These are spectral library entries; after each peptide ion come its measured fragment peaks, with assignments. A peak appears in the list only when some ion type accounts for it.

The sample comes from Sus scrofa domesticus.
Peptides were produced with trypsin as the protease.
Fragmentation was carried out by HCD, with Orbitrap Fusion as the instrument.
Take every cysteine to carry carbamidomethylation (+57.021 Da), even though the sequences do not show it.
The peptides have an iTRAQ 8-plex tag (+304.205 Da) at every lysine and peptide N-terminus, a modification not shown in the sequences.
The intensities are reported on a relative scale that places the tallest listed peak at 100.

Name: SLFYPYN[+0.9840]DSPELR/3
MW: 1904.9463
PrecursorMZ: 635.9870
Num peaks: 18
136.08 100 Y immonium
175.12 22 y1
227.10 7 int PE
288.20 22 y2
392.24 29 b1
477.33 13 a2
487.32 16 b2-H2O
505.32 52 b2
514.30 7 y4
601.33 50 y5
624.40 24 a3
652.39 61 b3
716.36 29 y6
787.47 8 a4
815.47 14 b4
831.38 36 y7
994.45 20 y8
1091.50 16 y9
Match confidence: confident

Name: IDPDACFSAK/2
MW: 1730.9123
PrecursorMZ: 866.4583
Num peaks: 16
133.04 5 C(cam) immonium
284.12 6 int PDA
305.21 29 whole tag
390.30 8 a1
418.29 39 b1
444.16 4 int PDAC
451.31 36 y1
522.35 9 y2
533.32 100 b2
609.38 11 y3
745.40 10 b4
816.44 5 b5
976.46 6 b6
987.52 9 y6
1199.60 20 y8
1314.62 5 y9
Match confidence: confident

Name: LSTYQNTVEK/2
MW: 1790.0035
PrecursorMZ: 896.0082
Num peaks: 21
136.08 8 Y immonium
390.30 18 a1
418.29 100 b1
451.31 60 y1
487.32 12 b2-H2O
505.33 20 b2
562.35 9 y2-H2O
580.36 25 y2
588.36 17 b3-H2O
606.37 16 b3
679.43 12 y3
769.44 17 b4
780.48 7 y4
1005.54 6 y6-NH3
1011.54 17 b6
1094.57 11 b7-H2O
1112.59 9 b7
1185.64 7 y7
1211.67 7 b8
1340.69 9 b9
1373.72 15 y9
Match confidence: confident